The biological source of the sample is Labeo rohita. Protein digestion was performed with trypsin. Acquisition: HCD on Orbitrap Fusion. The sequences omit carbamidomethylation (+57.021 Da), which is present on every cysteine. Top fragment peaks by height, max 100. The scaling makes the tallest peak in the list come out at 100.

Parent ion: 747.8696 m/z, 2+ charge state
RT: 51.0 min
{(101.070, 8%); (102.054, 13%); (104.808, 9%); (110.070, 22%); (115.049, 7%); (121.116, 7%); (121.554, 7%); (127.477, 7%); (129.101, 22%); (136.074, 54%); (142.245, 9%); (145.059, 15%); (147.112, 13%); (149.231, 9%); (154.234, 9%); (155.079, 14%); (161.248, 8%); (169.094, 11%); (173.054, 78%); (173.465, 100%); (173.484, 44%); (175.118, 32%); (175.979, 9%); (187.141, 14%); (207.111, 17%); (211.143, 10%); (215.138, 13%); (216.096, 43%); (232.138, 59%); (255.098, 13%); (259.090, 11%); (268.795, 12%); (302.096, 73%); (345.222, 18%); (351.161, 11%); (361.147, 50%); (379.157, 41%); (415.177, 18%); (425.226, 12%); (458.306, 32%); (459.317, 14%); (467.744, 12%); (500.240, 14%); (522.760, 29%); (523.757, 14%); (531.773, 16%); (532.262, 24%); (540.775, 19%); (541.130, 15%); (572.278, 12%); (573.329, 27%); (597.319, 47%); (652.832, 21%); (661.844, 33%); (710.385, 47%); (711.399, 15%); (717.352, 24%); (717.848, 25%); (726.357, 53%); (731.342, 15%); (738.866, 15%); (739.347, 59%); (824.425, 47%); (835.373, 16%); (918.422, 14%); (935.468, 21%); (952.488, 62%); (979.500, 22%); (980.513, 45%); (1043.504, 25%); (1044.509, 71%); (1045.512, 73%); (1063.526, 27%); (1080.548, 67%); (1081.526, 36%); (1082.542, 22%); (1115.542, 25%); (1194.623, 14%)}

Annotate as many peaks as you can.
imm(Q) 101.070, imm(E) 102.054, imm(H) 110.070, a1 145.059, b1 173.054, y1 175.118, y2 232.138, b2 302.096, y3 345.222, b3 415.177, y4 458.306, y8-H2O++ 467.744, y9-H2O++ 531.773, y9-NH3++ 532.262, y9++ 540.775, y5 573.329, y10++ 597.319, y11-H2O++ 652.832, y11++ 661.844, y6 710.385, p-H2O++ 738.866, p-NH3++ 739.347, y7 824.425, y8-NH3 935.468, y8 952.488, y9-NH3 1063.526, y9 1080.548

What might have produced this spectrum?
1. [Carbamyl]-EEIQQNHDLIGR (90%)

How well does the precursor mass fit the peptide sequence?
That is an error of +1.6 ppm, since the calculated m/z is 747.8684.

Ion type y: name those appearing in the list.
y1, y2, y3, y4, y5, y6, y7, y8, y9, y10 and y11.

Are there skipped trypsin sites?
No site was missed.